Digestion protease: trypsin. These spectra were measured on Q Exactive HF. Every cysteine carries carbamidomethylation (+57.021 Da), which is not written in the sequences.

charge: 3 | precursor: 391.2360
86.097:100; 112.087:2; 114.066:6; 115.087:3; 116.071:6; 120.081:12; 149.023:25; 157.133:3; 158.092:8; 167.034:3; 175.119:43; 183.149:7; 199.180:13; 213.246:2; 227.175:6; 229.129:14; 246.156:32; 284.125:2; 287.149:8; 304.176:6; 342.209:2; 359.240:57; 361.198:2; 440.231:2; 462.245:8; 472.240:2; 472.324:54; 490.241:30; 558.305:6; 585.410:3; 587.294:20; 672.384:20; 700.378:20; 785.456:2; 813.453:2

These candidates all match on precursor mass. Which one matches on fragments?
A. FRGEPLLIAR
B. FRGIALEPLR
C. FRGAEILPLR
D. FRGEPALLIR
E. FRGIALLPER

It is A, FRGEPLLIAR. A count of matched b and y ions gives 10 for A, 3 for B, 3 for C, 6 for D and 3 for E.

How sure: very strong
Peaks accounted for: 175.119 y(1), 246.156 y(2), 359.240 y(3), 472.324 y(4), 585.410 y(5), 304.176 b(2), 361.198 b(3), 490.241 b(4), 587.294 b(5), 700.378 b(6), 158.092 y(1)-NH3, 229.129 y(2)-NH3, 287.149 b(2)-NH3, 462.245 a(4), 672.384 a(6), 199.180 internal LL-CO, 227.175 internal LL, 284.125 internal GEP, 86.097 immonium L/I, 112.087 immonium R-NH3, 120.081 immonium F